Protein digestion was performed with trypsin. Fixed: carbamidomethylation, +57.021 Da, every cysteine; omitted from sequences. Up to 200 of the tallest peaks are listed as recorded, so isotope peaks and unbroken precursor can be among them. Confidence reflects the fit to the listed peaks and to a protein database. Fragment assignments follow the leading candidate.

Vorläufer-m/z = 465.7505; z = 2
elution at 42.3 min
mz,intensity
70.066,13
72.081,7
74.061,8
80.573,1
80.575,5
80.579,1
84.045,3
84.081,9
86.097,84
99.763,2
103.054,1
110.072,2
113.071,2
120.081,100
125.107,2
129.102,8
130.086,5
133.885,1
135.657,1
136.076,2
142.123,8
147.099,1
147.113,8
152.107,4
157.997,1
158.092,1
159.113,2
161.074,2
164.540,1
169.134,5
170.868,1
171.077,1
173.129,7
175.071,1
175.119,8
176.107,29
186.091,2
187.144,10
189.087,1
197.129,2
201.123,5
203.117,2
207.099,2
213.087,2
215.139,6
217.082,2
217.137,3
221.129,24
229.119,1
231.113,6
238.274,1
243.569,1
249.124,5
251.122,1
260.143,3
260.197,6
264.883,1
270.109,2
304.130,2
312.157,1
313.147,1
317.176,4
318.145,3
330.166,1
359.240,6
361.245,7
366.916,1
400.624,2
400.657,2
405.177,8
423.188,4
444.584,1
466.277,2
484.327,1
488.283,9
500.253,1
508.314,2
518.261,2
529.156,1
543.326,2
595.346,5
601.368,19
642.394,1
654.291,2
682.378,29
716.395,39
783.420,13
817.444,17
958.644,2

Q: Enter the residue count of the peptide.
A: Number of residues: 8.

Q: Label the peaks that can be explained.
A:
m/z 147.11: y1 +K
m/z 260.20: y2 +L
m/z 361.25: y3 +T
m/z 508.31: y4 +F
m/z 595.35: y5 +S
m/z 682.38: y6 +S
m/z 783.42: y7 +T
m/z 249.12: b2 +FT
m/z 423.19: b4 +SS
m/z 129.10: y1-H2O
m/z 130.09: y1-NH3
m/z 231.11: b2-H2O
m/z 318.15: b3-H2O
m/z 405.18: b4-H2O
m/z 221.13: a2
m/z 171.08: int. TS-H2O
m/z 175.07: int. SS
m/z 189.09: int. TS
m/z 74.06: immonium T
m/z 84.08: immonium K-NH3
m/z 86.10: immonium L/I
m/z 120.08: immonium F

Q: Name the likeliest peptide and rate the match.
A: FTSSFTLK
Confidence: 0.99
Runners-up: none
Probable co-eluting peptide: LTDLEALR (2+), giving y1 175.12, b2 215.14, b3 330.17, y3 359.24, y4 488.28, y5 601.37, y6 716.40, y7 817.44